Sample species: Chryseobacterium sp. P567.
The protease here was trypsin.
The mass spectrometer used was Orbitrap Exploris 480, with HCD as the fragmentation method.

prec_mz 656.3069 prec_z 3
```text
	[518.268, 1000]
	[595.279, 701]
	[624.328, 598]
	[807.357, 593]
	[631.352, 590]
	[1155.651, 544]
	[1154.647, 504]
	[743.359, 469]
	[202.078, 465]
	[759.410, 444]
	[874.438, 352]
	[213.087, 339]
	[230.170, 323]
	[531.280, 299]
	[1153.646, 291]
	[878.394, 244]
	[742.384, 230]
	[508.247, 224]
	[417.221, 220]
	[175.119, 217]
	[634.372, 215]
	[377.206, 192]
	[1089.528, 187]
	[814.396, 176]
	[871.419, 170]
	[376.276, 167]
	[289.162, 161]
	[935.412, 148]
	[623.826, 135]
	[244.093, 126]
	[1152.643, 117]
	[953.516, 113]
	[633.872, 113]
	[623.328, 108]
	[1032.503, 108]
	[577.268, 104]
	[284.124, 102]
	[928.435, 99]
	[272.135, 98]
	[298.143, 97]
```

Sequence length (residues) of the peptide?
The peptide has 16 residues.

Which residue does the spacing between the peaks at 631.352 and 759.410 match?
The residue mass of glutamine (Q) is 128.059, which matches the gap of 128.058.

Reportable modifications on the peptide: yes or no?
Modified: yes (a TMT 6/10/11-plex tag on the N-terminus and oxidation on M1).

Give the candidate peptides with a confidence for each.
[TMT6plex]-M[Oxidation]MSPDAGGTDQITQNR - very likely / [TMT6plex]-MM[Oxidation]SPDAGGTDQITQNR - long shot

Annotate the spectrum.
y1 (175.119), internal PD (213.087), whole tag (230.170), internal DQ (244.093), y2-NH3 (272.135), internal PDA (284.124), y2 (289.162), b1 (377.206), y3 (417.221), b2 (508.247), y4 (518.268), b3-CH4SO (531.280), b3-H2O (577.268), b3 (595.279), y5 (631.352), y6-NH3 (742.384), b5-CH4SO (743.359), y6 (759.410), b5 (807.357), b6-CH4SO (814.396), b7-CH4SO (871.419), y7 (874.438), b6 (878.394), b8-CH4SO (928.435), b7 (935.412), y9 (1032.503), y10 (1089.528)

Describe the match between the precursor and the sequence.
Error -5.0 ppm vs. calculated m/z 656.3102.

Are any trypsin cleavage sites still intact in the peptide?
Count: 0.